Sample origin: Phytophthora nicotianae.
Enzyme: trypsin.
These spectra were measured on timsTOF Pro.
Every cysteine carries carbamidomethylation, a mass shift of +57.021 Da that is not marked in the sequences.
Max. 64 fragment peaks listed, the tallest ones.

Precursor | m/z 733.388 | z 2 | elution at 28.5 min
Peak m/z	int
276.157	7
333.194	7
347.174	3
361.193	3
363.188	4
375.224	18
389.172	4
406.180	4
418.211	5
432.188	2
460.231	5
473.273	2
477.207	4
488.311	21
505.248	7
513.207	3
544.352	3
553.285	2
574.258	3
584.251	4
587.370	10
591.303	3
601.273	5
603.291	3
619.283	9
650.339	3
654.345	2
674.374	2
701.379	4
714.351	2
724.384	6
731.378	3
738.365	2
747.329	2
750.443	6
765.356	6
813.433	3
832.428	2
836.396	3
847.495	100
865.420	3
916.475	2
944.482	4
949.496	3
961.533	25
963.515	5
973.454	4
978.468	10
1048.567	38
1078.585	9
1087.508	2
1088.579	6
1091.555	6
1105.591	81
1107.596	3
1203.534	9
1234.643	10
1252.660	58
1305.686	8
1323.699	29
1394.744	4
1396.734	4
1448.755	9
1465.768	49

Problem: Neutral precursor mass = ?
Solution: 1464.761 Da = 2 × (m/z − 1.00728).

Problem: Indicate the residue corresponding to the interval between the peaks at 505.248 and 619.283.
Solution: The gap comes to 114.035. The residue that fits is asparagine (N), residue mass 114.043.

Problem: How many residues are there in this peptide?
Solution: Residue count: 14.

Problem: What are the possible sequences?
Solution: AAAFGSNPYVIVEK, 99%

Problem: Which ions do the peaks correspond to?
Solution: 276.157 = y2, 375.224 = y3, 488.311 = y4, 587.370 = y5, 750.443 = y6, 847.495 = y7, 961.533 = y8, 1048.567 = y9, 1105.591 = y10, 1252.660 = y11, 1323.699 = y12, 1394.744 = y13, 361.193 = b4, 418.211 = b5, 505.248 = b6, 619.283 = b7, 978.468 = b10, 1091.555 = b11, 1088.579 = y10-NH3, 1234.643 = y11-H2O, 1305.686 = y12-H2O, 601.273 = b7-H2O, 333.194 = a4, 724.384 = parent-H2O++, 1465.768 = parent, 347.174 = internal AAFG

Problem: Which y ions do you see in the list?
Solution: y2, y3, y4, y5, y6, y7, y8, y9, y10, y11, y12 and y13.

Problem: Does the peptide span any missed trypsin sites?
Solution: No.